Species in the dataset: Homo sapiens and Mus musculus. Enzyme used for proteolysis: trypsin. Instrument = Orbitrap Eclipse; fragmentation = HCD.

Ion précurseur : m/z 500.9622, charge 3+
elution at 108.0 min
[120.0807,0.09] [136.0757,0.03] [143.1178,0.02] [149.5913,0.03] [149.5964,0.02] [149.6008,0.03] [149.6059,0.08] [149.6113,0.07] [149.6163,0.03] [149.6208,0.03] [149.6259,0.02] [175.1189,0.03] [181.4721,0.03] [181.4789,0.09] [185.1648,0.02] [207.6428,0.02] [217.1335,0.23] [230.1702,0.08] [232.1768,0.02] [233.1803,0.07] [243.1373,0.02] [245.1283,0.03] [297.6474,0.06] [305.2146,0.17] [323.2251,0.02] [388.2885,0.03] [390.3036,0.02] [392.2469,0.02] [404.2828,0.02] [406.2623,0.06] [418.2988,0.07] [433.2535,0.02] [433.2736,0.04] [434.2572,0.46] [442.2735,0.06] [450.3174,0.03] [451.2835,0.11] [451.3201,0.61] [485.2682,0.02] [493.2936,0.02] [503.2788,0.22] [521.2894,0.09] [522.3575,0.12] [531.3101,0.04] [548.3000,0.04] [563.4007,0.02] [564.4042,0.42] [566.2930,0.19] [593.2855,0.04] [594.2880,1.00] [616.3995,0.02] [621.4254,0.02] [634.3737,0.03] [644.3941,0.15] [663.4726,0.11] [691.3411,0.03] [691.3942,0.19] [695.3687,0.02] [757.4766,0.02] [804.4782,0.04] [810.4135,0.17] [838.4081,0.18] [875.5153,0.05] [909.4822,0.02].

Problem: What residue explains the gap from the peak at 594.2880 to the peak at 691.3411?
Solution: Between the peaks lies a gap of 97.0531, matching proline (P), for which the residue mass is 97.0528.

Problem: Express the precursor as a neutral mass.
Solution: 1499.865 Da, calculated as (m/z − 1.00728) × 3.

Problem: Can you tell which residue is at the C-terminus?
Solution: Lysine (K).

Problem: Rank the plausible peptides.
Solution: [+304.2071]-EC[+57.0215]PFVIK[+304.2071]
How sure: near certain, 99%

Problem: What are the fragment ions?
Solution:
451.32  y1 +K[+304.2071]
564.40  y2 +I
663.47  y3 +V
434.26  b1 +[+304.2071]-E
594.29  b2 +C[+57.0215]
691.34  b3 +P
838.41  b4 +F
406.26  a1
566.29  a2
810.41  a4
217.13  int PF-CO
245.13  int PF
120.08  Imm-F
305.21  cleaved tag

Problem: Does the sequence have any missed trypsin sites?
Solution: Count: 0.

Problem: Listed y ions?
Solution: y1, y2 and y3.